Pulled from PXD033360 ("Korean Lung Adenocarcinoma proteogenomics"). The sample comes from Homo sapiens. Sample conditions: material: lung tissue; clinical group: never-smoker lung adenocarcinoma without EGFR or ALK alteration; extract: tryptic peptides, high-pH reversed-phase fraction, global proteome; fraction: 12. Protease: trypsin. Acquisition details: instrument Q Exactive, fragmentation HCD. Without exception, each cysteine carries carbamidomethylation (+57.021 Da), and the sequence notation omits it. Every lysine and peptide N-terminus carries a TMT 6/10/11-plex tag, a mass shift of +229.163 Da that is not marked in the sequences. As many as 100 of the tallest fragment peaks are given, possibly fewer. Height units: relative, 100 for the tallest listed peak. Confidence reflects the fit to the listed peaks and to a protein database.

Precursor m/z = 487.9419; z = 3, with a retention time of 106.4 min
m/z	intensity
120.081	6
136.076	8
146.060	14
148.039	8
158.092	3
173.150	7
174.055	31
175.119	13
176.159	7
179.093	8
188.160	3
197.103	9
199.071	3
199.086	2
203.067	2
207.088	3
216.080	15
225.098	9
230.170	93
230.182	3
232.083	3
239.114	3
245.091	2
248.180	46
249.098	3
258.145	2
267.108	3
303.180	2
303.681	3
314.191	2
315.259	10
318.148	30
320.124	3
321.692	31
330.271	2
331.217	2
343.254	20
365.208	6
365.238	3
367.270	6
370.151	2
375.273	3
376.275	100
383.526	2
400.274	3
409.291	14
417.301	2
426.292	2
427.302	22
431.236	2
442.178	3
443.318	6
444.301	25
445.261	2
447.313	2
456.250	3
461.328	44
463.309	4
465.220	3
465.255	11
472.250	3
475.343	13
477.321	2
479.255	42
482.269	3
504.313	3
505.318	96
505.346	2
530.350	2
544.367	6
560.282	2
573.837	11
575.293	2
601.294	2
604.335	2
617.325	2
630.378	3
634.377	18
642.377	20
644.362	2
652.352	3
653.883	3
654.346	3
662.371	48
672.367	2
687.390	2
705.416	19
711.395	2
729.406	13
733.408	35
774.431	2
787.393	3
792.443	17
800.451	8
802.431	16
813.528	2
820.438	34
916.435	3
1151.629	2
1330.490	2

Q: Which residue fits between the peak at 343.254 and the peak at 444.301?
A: They sit 101.047 apart, and that matches threonine (T) (residue mass 101.048).

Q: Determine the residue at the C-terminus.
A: K (lysine).

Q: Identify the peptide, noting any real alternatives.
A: LTW(diox)ASHEK
Certainty: 0.90
Close rivals: none

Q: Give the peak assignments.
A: int SH-CO at 197.10 | int SH-H2O at 207.09 | int SH at 225.10 | cleaved tag at 230.17 | int HE-CO at 239.11 | int HE-H2O at 249.10 | int HE at 267.11 | a1 at 315.26 | int TW(diox) at 320.12 | y3²⁺ at 321.69 | b1 at 343.25 | y4²⁺ at 365.21 | y1 at 376.28 | b2-H2O at 426.29 | b2 at 444.30 | b6²⁺ at 479.26 | parent-NH3³⁺ at 482.27 | y2 at 505.32 | y7²⁺ at 560.28 | a3 at 634.38 | y3 at 642.38 | b3-H2O at 644.36 | b3 at 662.37 | a4 at 705.42 | y4-H2O at 711.40 | y4 at 729.41 | b4 at 733.41 | a5 at 792.44 | y5 at 800.45 | b5-H2O at 802.43 | b5 at 820.44

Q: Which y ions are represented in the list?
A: y1, y2, y3, y4, y5 and y7.

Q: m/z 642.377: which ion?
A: The signal at m/z 642.377 corresponds to y3, namely the last 3 residues (HEK), charge 1+.

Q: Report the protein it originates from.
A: Protein S100-A9 (S100A9, P06702), residues 86 to 93.

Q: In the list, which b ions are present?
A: b1, b2, b3, b4, b5 and b6.